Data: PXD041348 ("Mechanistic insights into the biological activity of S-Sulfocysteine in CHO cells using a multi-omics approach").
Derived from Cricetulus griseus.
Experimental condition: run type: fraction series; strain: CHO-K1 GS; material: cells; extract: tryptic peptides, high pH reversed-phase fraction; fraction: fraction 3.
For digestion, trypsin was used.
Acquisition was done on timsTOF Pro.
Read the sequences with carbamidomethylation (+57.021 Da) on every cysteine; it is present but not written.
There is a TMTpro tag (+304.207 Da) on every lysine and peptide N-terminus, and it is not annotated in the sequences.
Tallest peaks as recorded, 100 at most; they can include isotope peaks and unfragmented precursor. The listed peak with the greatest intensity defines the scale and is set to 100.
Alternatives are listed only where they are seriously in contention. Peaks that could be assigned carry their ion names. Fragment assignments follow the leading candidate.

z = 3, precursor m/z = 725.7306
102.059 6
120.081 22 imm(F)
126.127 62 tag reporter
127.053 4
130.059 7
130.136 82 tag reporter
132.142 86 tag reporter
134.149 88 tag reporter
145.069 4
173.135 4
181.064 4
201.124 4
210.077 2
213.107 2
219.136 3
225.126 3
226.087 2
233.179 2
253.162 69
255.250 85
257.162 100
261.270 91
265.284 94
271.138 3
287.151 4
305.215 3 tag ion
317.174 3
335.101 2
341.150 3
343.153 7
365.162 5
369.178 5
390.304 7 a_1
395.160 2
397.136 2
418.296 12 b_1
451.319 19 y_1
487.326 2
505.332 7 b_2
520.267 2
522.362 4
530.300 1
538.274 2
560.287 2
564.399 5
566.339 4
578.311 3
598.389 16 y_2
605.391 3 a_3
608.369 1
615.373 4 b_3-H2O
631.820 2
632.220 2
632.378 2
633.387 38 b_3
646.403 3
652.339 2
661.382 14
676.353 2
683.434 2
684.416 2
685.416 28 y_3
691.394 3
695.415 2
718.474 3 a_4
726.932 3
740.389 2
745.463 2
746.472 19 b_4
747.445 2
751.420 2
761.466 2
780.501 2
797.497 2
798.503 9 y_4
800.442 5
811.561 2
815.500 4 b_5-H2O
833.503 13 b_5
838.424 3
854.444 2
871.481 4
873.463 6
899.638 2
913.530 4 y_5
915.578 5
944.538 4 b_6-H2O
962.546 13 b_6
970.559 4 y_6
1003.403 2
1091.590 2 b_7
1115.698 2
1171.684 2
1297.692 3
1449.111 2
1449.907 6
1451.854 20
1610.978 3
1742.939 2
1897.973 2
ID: ISQLSEENGDLSFK
How sure: secure, 99%
Mass error: -0.8 ppm | Share of listed intensity explained: 45% | Bonds covered: 13 of 13 | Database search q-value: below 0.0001 | Observed mass: 2174.170 Da | Order not shown by the fragments: none